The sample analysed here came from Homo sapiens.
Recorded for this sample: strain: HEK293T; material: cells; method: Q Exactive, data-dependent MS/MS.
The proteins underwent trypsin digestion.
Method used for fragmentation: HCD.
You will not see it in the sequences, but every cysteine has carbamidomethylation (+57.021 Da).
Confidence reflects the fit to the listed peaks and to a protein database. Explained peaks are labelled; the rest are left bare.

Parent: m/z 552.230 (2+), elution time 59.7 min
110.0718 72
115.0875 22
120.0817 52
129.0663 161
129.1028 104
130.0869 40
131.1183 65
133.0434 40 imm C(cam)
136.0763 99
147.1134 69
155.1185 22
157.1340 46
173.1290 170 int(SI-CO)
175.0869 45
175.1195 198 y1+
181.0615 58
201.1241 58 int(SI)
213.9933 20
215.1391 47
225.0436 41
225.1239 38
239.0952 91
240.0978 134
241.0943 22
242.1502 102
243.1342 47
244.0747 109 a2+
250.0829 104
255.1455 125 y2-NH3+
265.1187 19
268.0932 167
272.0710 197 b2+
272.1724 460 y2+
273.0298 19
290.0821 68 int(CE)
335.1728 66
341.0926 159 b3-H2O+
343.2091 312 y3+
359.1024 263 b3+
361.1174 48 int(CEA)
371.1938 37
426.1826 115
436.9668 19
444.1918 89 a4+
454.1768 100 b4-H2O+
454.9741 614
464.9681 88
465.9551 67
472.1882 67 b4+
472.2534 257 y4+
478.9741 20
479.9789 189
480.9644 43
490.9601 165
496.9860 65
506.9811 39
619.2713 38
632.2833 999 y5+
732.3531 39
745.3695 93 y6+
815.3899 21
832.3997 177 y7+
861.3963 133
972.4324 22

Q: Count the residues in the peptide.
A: It has 9 residues.

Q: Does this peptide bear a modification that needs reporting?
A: Yes. On the peptide: cyclisation to pyroglutamate on the N-terminus.

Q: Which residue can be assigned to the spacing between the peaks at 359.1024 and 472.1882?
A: With a residue mass of 113.0841, leucine or isoleucine (L/I) matches the gap of 113.0858.

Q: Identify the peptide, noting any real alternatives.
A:
* [Gln->pyro-Glu]-QCSICEAPR (0.90)

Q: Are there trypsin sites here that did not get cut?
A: None were missed.